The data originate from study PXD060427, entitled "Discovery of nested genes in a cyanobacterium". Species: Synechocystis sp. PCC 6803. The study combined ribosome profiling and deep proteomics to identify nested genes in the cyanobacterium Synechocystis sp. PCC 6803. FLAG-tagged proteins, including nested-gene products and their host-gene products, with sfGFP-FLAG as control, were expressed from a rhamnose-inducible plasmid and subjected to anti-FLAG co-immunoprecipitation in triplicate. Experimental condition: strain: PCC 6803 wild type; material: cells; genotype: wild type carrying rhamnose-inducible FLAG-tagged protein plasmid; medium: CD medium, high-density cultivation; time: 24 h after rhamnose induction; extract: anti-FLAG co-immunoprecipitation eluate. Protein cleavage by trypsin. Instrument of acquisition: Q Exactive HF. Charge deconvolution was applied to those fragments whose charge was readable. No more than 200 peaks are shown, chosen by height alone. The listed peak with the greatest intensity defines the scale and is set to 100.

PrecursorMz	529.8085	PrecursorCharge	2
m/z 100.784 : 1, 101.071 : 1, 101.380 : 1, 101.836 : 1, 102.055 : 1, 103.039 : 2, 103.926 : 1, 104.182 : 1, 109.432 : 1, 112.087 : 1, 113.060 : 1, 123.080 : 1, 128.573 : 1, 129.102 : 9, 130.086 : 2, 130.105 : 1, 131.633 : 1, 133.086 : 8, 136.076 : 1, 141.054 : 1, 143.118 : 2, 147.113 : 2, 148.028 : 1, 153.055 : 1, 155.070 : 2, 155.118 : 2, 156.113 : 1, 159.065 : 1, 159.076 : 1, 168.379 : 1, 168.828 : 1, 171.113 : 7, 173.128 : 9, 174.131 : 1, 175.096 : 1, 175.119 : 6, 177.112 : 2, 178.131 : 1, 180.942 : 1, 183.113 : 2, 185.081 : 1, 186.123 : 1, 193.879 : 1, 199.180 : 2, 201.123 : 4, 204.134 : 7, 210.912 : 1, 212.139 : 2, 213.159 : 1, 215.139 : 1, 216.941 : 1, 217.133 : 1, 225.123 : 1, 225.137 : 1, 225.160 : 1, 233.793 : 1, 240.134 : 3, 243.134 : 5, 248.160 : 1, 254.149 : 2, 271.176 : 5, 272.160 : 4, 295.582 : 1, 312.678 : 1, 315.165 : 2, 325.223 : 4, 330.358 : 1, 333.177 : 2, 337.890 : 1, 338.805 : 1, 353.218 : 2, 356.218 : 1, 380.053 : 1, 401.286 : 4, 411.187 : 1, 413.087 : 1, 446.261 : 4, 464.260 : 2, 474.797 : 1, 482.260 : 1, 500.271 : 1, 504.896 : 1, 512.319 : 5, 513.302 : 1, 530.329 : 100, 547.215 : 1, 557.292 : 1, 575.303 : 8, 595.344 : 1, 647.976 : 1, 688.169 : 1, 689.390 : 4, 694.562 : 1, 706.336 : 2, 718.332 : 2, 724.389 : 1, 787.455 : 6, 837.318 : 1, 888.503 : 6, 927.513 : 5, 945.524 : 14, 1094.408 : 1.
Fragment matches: 147.113 y1 +K, 204.134 y2 +G, 333.177 y3 +E, 446.261 y4 +L, 575.303 y5 +E, 787.455 y7 +VL, 888.503 y8 +T, 945.524 y9 +G, 171.113 b2 +IG, 272.160 b3 +T, 129.102 y1-H2O, 130.086 y1-NH3, 186.123 y2-H2O, 315.165 y3-H2O, 557.292 y5-H2O, 927.513 y9-H2O, 464.260 y9-H2O²⁺, 254.149 b3-H2O, 353.218 b4-H2O, 595.344 b6-H2O, 143.118 a2, 356.218 int(LEL), 102.055 immonium E, 130.105 y1-H2O 13C
First choice: IGTVLELEGK
P(correct): 99%
Mods: none; Formula: C47H83N11O16; Theoretical neutral mass: 1057.6019 Da; Species: Synechocystis sp.; Order not shown by the fragments: V4-L5